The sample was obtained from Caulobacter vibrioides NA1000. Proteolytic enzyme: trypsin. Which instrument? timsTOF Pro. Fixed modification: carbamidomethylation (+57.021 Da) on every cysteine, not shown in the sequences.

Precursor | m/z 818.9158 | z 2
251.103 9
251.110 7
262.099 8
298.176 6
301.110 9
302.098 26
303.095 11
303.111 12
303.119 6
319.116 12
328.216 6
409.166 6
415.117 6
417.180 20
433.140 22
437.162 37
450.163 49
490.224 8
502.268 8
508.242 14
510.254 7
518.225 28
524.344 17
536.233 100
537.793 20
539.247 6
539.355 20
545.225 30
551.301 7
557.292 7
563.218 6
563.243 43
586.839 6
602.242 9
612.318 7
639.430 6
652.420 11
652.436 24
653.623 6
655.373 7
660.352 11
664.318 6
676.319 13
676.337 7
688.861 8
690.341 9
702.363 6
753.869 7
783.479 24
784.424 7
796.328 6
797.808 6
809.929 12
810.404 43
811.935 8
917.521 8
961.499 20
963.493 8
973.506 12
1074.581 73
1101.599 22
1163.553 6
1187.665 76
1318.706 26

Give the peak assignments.
y2 = 262.099, y4 = 450.163, y5 = 563.243, y6 = 676.337, y9 = 973.506, y10 = 1101.599, y10²⁺ = 551.301, b4 = 437.162, b5 = 536.233, b6 = 664.318, b9 = 961.499, b10 = 1074.581, b10²⁺ = 537.793, b11 = 1187.665, b12 = 1318.706, y3-H2O = 301.110, y3-NH3 = 302.098, y4-NH3 = 433.140, b5-H2O = 518.225, a5 = 508.242, prec-NH3²⁺ = 810.404, int PSL = 298.176, int MGN = 303.111, int PSLIL = 524.344

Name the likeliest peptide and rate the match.
1. SADYVKPSLILMGNE - very high, 99%

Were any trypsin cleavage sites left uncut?
No, none.

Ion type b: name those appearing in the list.
b4, b5, b6, b9, b10, b11 and b12.